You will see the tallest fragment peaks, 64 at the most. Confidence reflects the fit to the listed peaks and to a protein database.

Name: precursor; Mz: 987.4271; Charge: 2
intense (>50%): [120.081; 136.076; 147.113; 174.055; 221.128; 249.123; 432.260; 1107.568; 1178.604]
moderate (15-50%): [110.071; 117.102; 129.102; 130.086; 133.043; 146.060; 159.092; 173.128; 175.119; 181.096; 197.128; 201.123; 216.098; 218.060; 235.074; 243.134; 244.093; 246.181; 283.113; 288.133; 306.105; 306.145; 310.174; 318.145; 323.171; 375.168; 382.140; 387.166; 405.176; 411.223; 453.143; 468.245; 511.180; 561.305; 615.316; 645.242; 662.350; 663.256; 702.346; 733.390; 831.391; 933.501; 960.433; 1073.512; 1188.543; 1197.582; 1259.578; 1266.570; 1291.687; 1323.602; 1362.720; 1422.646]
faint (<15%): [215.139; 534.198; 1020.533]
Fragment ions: 147.113 y1, 310.174 y2, 411.223 y3, 468.245 y4, 615.316 y5, 702.346 y6, 831.391 y7, 960.433 y8, 1073.512 y9, 1188.543 y10, 1259.578 y11, 1422.646 y12, 318.145 b2, 405.176 b3, 129.102 y1-18, 130.086 y1-17, 387.166 b3-18, 534.198 b4-18, 288.133 internal FGT-18, 306.145 internal FGT, 382.140 internal M[+15.9949]YA, 453.143 internal W[+31.9898]SM[+15.9949], 120.081 immonium F, 136.076 immonium Y, 159.092 immonium W
Assignment: VW[+31.9898]SM[+15.9949]YADLEESFGTYK
Estimated probability: 90%
Calculated mass: 1972.8401 Da; Mass error: -0.2 ppm; Matched intensity: 43%; Cleavages seen: 14 of 15; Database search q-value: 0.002

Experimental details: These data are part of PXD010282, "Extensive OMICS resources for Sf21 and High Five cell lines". Species listed for the study: Spodoptera frugiperda and Trichoplusia ni. Experimental condition: strain: Sf21; material: cells; extract: tryptic peptides, high pH reversed-phase prefractionated; method: MaxQuant Andromeda peak list, HCD FTMS. Proteins were cut into peptides with trypsin. Fragments with a clear isotope pattern were recalculated as singly charged ions.